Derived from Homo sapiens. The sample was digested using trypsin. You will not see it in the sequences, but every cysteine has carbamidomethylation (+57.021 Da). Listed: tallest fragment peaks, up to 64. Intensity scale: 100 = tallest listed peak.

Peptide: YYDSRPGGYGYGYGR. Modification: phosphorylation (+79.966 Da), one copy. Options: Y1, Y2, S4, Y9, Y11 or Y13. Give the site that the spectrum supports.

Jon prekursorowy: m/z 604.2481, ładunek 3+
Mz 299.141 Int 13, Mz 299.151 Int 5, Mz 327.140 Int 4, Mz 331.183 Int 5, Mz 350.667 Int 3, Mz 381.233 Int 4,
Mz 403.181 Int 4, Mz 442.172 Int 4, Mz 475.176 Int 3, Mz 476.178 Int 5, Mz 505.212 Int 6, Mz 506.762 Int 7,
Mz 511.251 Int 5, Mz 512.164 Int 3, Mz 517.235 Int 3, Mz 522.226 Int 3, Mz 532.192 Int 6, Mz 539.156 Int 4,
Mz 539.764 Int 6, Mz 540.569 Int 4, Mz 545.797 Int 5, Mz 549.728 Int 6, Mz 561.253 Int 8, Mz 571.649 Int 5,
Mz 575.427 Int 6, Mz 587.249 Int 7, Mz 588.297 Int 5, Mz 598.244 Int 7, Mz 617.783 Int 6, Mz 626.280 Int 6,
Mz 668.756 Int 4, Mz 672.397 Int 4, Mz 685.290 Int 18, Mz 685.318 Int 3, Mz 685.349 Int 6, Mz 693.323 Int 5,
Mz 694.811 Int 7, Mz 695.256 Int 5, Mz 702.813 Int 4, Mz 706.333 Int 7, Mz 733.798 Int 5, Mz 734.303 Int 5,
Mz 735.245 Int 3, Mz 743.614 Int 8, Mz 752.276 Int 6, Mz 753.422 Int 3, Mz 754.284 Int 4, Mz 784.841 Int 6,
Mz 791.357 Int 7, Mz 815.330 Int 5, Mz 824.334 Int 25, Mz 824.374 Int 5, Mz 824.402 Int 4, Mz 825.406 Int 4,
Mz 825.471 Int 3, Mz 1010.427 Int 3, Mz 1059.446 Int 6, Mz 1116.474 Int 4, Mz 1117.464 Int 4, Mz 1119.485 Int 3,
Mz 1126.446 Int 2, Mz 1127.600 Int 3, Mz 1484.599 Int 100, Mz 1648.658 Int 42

Localized to Y13: YYDSRPGGYGYGY[+79.9663]GR. A fit to y3+ at 475.176 and y4+ at 532.192 is obtained with Y13 and not with Y11. The ions y4+ at 532.192, y6+ at 752.276 and b9+ at 1059.446 fit Y13 and not Y9. The modification must be on Y13, not on S4, to fit y4+ at 532.192, y6+ at 752.276 and b9+ at 1059.446.

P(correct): 98%
Identified fragments:
475.18,y3+
532.19,y4+
695.26,y5+
752.28,y6+
1126.45,y10+
1484.60,y13+
824.33,y14++
685.29,b5+
1059.45,b9+
1116.47,b10+
735.25,y6-NH3+
733.80,y13-H2O++
815.33,y14-H2O++
299.14,a2+
598.24,parent-H2O+++
734.30,y13-H2O++ isotope